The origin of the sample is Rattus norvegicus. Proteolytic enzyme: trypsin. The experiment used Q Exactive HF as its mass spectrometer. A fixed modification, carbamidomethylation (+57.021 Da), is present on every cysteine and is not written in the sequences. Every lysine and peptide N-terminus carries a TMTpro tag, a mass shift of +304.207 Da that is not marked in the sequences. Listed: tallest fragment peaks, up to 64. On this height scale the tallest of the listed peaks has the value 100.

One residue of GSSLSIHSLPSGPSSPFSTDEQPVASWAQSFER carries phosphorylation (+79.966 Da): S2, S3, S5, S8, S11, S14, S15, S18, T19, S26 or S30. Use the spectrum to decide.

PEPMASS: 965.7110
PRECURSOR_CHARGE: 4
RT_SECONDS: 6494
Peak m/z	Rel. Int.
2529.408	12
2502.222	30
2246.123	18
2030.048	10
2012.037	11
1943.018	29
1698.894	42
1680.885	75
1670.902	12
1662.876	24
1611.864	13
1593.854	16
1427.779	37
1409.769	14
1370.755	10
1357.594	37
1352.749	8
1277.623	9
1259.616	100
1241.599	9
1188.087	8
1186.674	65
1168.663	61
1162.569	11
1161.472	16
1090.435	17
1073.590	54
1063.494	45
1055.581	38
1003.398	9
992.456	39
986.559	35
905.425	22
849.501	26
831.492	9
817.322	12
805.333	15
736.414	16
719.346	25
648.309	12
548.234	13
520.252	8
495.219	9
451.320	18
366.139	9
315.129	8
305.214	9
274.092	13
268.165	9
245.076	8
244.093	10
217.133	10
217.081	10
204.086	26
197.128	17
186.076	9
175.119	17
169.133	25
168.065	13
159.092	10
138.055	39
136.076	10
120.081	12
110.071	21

On the basis of y6 at 817.322 and y7 at 1003.398, the site that fits is S30, not S26. The signal assigned to y8 at 1090.435, y11 at 1357.594 and b20 at 2246.123 is compatible with S30 and not with T19. y8 at 1090.435, y11 at 1357.594 and b20 at 2246.123 can be matched with the modification on S30, but not with it on S18. GSSLSIHSLPSGPSSPFSTDEQPVASWAQS(ph)FER, modified at S30.

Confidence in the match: firm
Peak annotations:
1259.616 → y11-H3PO4
1680.885 → b15-H2O
1186.674 → b9
1168.663 → b9-H2O
1073.590 → b8
1063.494 → y9-H3PO4
1698.894 → b15
992.456 → y8-H3PO4
1055.581 → b8-H2O
1357.594 → y11
1427.779 → b12
986.559 → b7
1943.018 → b17
849.501 → b6
169.133 → int PV-CO
719.346 → y6-H3PO4
905.425 → y7-H3PO4
110.071 → imm H
2246.123 → b20
1090.435 → y8
175.119 → y1
197.128 → int PV
736.414 → b5
1161.472 → y9
1593.854 → b14-H2O
1409.769 → b12-H2O
1611.864 → b14
548.234 → int PFSTD
120.081 → imm F
817.322 → y6
648.309 → y5-H3PO4
1670.902 → a15
2012.037 → b18-H2O
1162.569 → y10-H3PO4
159.092 → imm W
1370.755 → b11
217.081 → int TD
2030.048 → b18
268.165 → int PVA
1003.398 → y7
831.492 → b6-H2O
305.214 → intact tag
520.252 → y4-H3PO4
1352.749 → b11-H2O
1188.087 → b21²⁺
245.076 → int DE